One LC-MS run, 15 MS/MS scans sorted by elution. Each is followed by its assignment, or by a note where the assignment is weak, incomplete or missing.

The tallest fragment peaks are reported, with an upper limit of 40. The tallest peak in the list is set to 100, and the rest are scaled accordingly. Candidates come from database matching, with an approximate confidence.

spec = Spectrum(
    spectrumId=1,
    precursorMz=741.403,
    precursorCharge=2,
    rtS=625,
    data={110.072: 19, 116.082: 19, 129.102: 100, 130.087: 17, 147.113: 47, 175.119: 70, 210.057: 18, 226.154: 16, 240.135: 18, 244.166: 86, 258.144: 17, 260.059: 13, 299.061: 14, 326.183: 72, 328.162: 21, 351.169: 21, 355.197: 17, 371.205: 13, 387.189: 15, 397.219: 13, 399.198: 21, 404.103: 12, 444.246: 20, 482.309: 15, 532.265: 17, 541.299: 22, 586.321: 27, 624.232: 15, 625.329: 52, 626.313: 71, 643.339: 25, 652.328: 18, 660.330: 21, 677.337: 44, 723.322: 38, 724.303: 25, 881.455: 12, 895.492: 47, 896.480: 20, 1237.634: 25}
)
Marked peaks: 147.11 [y1], 244.17 [y2], 444.25 [y4], 541.30 [y5], 895.49 [y8], 258.14 [b2], 387.19 [b3], 586.32 [b5], 1237.63 [b11], 129.10 [y1-H2O], 130.09 [y1-NH3], 226.15 [y2-H2O], 355.20 [y3-H2O], 240.14 [b2-H2O], 652.33 [int. PEKPAE]
Match: KEEAKPEKPAEPK isolated at M+1
Confidence in the match: fairly high
Calculated mass: 1479.7933 Da; Matched intensity: 42%; Bonds covered: 7 of 12

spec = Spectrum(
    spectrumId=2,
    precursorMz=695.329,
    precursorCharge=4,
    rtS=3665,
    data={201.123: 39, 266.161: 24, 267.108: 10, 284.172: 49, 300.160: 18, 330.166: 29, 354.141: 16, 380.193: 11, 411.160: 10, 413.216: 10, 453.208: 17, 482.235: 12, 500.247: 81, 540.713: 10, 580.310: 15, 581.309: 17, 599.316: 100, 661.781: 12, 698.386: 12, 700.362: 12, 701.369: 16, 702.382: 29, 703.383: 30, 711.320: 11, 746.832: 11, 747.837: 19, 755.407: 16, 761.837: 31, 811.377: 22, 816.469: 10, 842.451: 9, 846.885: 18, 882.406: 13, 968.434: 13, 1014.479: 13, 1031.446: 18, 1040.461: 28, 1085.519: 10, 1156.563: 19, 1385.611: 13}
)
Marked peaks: 284.17 [y2], 413.22 [y3], 500.25 [y4], 599.32 [y5], 300.16 [y5²⁺], 698.39 [y6], 755.41 [y7], 1014.48 [y10], 1085.52 [y11], 1156.56 [y12], 201.12 [b2], 330.17 [b3], 580.31 [b5], 1385.61 [b12], 761.84 [b13²⁺], 811.38 [b14²⁺], 846.89 [b15²⁺], 882.41 [b16²⁺], 968.43 [b18²⁺], 1040.46 [b20²⁺], 266.16 [y2-H2O], 482.24 [y4-H2O], 581.31 [y5-H2O], 1031.45 [b20-H2O²⁺], 267.11 [int. EH], 354.14 [int. TDH], 380.19 [int. EIH], 453.21 [int. TDHV]
Match: TVEIHTETEETDHVAAGDSGVVSEHK isolated at M+1
Confidence in the match: high
Calculated mass: 2776.2788 Da; Matched intensity: 79%; Bonds covered: 15 of 25

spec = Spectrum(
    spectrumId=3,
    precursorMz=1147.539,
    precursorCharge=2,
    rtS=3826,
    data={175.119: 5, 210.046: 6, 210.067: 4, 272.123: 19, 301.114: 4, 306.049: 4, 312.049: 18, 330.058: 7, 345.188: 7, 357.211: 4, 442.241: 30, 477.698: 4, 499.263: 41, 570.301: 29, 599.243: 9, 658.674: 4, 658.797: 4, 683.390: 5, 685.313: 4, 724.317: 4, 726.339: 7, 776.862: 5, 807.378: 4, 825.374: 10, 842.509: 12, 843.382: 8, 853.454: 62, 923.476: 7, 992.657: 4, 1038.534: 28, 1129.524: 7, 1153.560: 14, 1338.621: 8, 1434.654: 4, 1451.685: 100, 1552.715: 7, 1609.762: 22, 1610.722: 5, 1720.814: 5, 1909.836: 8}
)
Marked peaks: 175.12 [y1], 345.19 [y3], 442.24 [y4], 499.26 [y5], 570.30 [y6], 683.39 [y7], 853.45 [y9], 1038.53 [y11], 1153.56 [y12], 1338.62 [y14], 1451.69 [y15], 726.34 [y15²⁺], 1552.72 [y16], 776.86 [y16²⁺], 1609.76 [y17], 1909.84 [y20], 272.12 [b3], 685.31 [b7], 843.38 [b9], 1434.65 [y15-NH3], 1720.81 [y18-NH3], 724.32 [b8-H2O], 825.37 [b9-H2O], 301.11 [int. GDQ], 599.24 [int. P[+15.9949]GQDGQ]
Match: VGDIGDQGTP[+15.9949]GQDGQP[+15.9949]GLAGPP[+15.9949]GR
Confidence in the match: medium

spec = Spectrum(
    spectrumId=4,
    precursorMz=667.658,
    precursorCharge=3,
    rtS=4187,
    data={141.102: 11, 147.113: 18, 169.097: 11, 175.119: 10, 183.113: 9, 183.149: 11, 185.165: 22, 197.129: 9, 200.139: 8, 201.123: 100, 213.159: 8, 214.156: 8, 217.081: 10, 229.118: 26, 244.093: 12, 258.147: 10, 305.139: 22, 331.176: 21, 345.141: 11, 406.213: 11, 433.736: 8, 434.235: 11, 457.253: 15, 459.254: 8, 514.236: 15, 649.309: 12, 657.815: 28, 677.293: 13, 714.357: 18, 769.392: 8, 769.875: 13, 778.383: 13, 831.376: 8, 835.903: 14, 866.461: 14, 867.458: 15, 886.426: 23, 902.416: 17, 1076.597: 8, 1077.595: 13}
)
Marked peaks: 147.11 [y1], 406.21 [y3], 657.82 [y12²⁺], 714.36 [y13²⁺], 778.38 [y14²⁺], 835.90 [y15²⁺], 886.43 [y16²⁺], 229.12 [b2], 258.15 [y2-NH3], 649.31 [y12-NH3²⁺], 769.39 [y14-H2O²⁺], 769.88 [y14-NH3²⁺], 201.12 [a2], 217.08 [int. TD], 244.09 [int. DQ], 345.14 [int. TDQ]
Match: DLTDQLGEGGRSVHEMQK isolated at M+1
Confidence in the match: fairly high
Calculated mass: 1998.9429 Da; Matched intensity: 52%; Bonds covered: 7 of 17

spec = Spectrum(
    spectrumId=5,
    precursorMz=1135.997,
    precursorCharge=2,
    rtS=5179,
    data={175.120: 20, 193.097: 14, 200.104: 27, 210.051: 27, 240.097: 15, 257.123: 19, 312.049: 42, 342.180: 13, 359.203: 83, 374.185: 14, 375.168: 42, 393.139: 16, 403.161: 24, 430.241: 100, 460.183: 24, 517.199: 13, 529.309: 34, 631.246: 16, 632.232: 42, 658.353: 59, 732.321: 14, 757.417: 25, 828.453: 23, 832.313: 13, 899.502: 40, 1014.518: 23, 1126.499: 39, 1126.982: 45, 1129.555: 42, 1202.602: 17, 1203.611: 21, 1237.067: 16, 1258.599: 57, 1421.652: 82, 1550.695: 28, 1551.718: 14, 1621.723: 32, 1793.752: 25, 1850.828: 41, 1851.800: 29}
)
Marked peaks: 175.12 [y1], 359.20 [y3], 430.24 [y4], 529.31 [y5], 658.35 [y6], 757.42 [y7], 828.45 [y8], 899.50 [y9], 1014.52 [y10], 1129.56 [y11], 1258.60 [y12], 1421.65 [y13], 1550.70 [y14], 1621.72 [y15], 1793.75 [y17], 1850.83 [y18], 200.10 [b2], 257.12 [b3], 342.18 [y3-NH3], 240.10 [b3-NH3], 403.16 [b4-NH3], 460.18 [b5-NH3], 517.20 [b6-NH3], 631.25 [b7-H2O], 632.23 [b7-NH3], 832.31 [b9-NH3], 1126.50 [prec-H2O²⁺], 1126.98 [prec-NH3²⁺], 393.14 [int. YGGD]
Match: QAGYGGDAEYEDDAAVEVAPSR isolated at M+1
Confidence in the match: high
Calculated mass: 2268.9771 Da; Matched intensity: 80%; Bonds covered: 18 of 21

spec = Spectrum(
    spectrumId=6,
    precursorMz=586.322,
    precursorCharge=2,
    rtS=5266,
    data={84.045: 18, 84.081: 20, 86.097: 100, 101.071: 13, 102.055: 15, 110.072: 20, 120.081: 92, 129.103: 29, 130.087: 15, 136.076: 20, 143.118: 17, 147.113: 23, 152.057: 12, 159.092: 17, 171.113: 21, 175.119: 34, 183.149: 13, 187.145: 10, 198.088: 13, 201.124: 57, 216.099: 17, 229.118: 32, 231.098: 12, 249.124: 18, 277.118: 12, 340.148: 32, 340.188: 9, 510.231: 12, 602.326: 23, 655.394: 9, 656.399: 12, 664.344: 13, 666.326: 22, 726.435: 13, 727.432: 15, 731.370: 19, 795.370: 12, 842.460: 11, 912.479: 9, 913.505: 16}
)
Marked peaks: 147.11 [y1], 842.46 [y7], 216.10 [b2], 129.10 [y1-H2O], 130.09 [y1-NH3], 198.09 [b2-H2O], 340.19 [int. PLE], 84.05 [imm(E-H2O)], 84.08 [imm(K-NH3)], 86.10 [imm(L/I)], 102.06 [imm(E)]
Match: NTLPLEIENK isolated at M+1
Confidence in the match: low

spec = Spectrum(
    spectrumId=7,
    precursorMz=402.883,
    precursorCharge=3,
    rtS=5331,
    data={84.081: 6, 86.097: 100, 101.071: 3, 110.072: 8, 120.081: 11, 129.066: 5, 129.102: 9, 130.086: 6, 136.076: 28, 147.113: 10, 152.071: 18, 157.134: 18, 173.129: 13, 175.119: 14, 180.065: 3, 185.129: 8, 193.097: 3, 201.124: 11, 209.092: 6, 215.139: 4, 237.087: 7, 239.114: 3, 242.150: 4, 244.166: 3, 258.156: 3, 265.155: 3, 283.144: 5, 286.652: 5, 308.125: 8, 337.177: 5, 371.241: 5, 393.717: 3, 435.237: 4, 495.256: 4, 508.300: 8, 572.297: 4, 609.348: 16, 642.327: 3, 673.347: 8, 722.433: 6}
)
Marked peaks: -
Match: not identified

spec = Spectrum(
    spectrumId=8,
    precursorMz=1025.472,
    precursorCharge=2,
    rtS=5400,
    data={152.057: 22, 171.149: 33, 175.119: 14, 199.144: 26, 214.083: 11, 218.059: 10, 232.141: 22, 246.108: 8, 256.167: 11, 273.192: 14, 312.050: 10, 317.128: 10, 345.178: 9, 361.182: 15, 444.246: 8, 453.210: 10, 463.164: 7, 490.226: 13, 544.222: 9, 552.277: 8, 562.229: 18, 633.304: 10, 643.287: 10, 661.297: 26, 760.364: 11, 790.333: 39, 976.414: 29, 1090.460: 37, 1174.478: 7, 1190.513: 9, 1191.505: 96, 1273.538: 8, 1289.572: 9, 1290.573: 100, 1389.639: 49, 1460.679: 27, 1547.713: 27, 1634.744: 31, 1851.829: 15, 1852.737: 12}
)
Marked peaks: 175.12 [y1], 232.14 [y2], 361.18 [y3], 490.23 [y4], 790.33 [y7], 976.41 [y8], 1090.46 [y9], 1191.51 [y10], 1290.57 [y11], 1389.64 [y12], 1460.68 [y13], 1547.71 [y14], 1634.74 [y15], 199.14 [b2], 256.17 [b3], 661.30 [b7], 760.36 [b8], 1174.48 [y10-NH3], 1273.54 [y11-NH3], 643.29 [b7-H2O], 171.15 [a2], 633.30 [a7], 218.06 [int. GC[+57.0215]], 246.11 [int. SSA], 317.13 [int. VGC[+57.0215]], 345.18 [int. SSAV]
Match: VVGC[+57.0215]SSAVVTNWGNEEQ[+0.9840]GR
Confidence in the match: high
Calculated mass: 2048.9222 Da; Matched intensity: 81%; Bonds covered: 15 of 18

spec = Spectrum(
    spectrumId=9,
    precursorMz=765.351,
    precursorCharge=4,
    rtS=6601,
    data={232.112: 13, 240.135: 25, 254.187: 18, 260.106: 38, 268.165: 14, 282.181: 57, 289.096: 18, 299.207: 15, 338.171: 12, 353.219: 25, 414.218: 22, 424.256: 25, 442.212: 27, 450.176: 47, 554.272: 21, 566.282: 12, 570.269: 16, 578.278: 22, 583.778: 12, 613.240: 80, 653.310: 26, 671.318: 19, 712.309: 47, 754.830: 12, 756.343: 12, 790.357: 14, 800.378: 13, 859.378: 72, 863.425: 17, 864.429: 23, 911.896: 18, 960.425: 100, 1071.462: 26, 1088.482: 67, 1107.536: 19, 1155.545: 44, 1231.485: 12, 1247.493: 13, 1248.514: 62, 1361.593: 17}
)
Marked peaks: -
Match: unidentified

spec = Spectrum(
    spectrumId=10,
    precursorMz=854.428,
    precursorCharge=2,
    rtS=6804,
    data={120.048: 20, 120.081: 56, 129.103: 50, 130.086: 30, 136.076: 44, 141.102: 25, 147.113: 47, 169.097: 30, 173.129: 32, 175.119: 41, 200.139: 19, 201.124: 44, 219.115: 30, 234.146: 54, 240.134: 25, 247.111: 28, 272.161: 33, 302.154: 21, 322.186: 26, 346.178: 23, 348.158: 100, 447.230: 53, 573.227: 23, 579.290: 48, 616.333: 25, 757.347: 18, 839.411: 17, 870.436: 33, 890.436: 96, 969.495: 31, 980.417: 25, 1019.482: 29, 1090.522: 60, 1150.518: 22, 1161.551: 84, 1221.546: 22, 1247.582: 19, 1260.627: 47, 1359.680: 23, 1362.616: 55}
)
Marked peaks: 175.12 [y1], 322.19 [y2], 579.29 [y4], 890.44 [y7], 1019.48 [y8], 1090.52 [y9], 1161.55 [y10], 1260.63 [y11], 1359.68 [y12], 201.12 [b2], 348.16 [b3], 447.23 [b4], 173.13 [a2], 219.12 [int. M[+15.9949]V-CO], 247.11 [int. M[+15.9949]V], 346.18 [int. M[+15.9949]VV], 120.08 [imm(F)]
Match: SLM[+15.9949]VVAAEPVDQEFR isolated at M+1
Confidence in the match: high
Calculated mass: 1705.8345 Da; Matched intensity: 54%; Bonds covered: 10 of 14

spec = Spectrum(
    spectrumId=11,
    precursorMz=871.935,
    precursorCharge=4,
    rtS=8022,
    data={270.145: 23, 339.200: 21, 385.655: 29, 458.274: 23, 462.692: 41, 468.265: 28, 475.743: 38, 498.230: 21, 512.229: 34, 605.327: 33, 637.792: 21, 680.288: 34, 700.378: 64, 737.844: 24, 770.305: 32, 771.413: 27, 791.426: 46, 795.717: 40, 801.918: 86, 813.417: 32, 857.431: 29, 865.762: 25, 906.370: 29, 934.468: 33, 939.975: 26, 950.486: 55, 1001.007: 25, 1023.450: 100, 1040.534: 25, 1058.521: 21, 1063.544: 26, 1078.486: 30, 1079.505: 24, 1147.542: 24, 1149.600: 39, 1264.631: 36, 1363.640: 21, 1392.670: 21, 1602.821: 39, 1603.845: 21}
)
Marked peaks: 468.27 [y4], 605.33 [y5], 791.43 [y7], 1149.60 [y11], 1264.63 [y12], 1392.67 [y13], 1602.82 [y15], 801.92 [y15²⁺], 939.98 [y17²⁺], 770.31 [b6], 385.66 [b6²⁺], 462.69 [b8²⁺], 1023.45 [b9], 512.23 [b9²⁺], 498.23 [b14³⁺], 857.43 [y16-H2O²⁺], 906.37 [b8-H2O], 637.79 [b12-H2O²⁺], 737.84 [b14-H2O²⁺], 270.15 [int. PTA], 339.20 [int. PLQ]
Match: MHSYHNPGVPTALSIFEPLQDGSTISVHGHVR isolated at M+1
Confidence in the match: fairly high
Calculated mass: 3482.7154 Da; Matched intensity: 56%; Bonds covered: 12 of 31

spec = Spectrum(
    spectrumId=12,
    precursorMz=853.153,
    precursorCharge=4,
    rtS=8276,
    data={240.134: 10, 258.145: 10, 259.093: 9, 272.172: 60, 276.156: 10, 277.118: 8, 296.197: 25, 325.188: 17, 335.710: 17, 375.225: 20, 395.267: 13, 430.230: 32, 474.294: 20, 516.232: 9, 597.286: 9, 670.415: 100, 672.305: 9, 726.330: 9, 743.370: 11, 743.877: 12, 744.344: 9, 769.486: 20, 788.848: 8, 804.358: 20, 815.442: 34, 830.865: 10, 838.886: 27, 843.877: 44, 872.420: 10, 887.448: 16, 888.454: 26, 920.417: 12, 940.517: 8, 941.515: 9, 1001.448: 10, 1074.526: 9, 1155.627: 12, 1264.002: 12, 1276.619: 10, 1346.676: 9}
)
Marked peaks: 276.16 [y2], 375.23 [y3], 474.29 [y4], 670.42 [y6], 335.71 [y6²⁺], 769.49 [y7], 258.15 [b2], 516.23 [b4], 744.34 [b6], 1001.45 [b8], 1264.00 [b20²⁺], 240.13 [b2-H2O], 597.29 [b5-H2O], 726.33 [b6-H2O], 296.20 [int. VPV], 395.27 [int. VPVV]
Match: EKEEVEQEFEEMETEDKEEEIVPVVVEK isolated at M+1
Confidence in the match: fairly high
Calculated mass: 3407.5702 Da; Matched intensity: 42%; Bonds covered: 10 of 27

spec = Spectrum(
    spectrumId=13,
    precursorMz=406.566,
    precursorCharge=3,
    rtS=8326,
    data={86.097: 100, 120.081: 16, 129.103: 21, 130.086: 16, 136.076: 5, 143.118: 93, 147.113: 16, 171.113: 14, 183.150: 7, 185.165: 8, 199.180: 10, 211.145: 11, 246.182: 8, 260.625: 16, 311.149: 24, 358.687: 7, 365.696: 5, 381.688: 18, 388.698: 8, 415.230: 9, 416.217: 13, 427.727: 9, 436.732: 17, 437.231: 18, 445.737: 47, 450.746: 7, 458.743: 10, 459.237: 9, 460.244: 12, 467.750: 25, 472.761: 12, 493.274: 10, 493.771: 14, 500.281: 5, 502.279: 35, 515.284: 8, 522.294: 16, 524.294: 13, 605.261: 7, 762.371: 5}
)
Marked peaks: 147.11 [y1], 246.18 [y2], 467.75 [y8²⁺], 524.29 [y9²⁺], 171.11 [b2], 129.10 [y1-H2O], 130.09 [y1-NH3], 458.74 [y8-H2O²⁺], 459.24 [y8-NH3²⁺], 515.28 [y9-H2O²⁺], 143.12 [a2], 183.15 [int. LP-CO], 211.15 [int. LP], 86.10 [imm(L/I)]
Match: GLLPETPLIVK with a calcium ion in place of two protons (+37.947 Da); the site is not settled
Confidence in the match: low

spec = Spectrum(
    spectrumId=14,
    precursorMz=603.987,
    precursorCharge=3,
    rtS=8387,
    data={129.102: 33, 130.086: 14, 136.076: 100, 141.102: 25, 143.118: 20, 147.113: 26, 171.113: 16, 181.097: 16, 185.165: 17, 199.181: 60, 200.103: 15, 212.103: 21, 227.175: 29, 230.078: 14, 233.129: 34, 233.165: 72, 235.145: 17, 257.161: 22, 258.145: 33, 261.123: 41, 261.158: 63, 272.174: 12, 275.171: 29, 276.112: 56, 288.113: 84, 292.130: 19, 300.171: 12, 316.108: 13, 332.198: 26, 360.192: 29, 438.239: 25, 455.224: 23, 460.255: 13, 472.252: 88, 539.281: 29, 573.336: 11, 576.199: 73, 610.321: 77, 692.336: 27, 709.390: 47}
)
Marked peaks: 147.11 [y1], 275.17 [y2], 438.24 [y3], 539.28 [y4], 610.32 [y5], 709.39 [y6], 261.16 [b2], 332.20 [b3], 460.26 [b5], 573.34 [b6], 129.10 [y1-H2O], 130.09 [y1-NH3], 257.16 [y2-H2O], 258.15 [y2-NH3], 233.17 [a2], 143.12 [int. GL-CO], 171.11 [int. GL], 200.10 [int. AAG], 230.08 [int. DN], 292.13 [int. YQ], 136.08 [imm(Y)]
Match: FLAAGLN[+0.9840]ADNLVATYQK
Confidence in the match: medium
Next best: FLAAGLNADN[+0.9840]LVATYQK, very low
Same sequence; the site is what is uncertain.

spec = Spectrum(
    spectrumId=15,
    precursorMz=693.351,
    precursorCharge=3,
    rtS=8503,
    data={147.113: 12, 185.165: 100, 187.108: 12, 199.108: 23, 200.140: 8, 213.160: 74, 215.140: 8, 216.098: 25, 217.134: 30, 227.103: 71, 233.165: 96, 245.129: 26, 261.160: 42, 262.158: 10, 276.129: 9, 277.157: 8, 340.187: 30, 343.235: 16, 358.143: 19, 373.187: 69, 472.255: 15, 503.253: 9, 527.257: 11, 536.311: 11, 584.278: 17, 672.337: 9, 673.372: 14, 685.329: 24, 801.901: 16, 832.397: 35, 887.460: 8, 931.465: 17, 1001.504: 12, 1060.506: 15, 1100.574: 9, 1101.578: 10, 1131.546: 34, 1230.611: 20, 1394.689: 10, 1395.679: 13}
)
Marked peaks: -
Match: unknown

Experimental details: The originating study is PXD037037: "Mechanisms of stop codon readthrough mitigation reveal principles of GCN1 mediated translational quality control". The study covers Caenorhabditis elegans and Homo sapiens. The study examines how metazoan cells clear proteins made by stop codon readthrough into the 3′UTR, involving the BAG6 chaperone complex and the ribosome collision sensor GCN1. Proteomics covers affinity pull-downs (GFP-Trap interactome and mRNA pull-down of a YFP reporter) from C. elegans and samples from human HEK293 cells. Enzyme used for proteolysis: trypsin. Mass spectrometer Q Exactive HF, fragmentation HCD.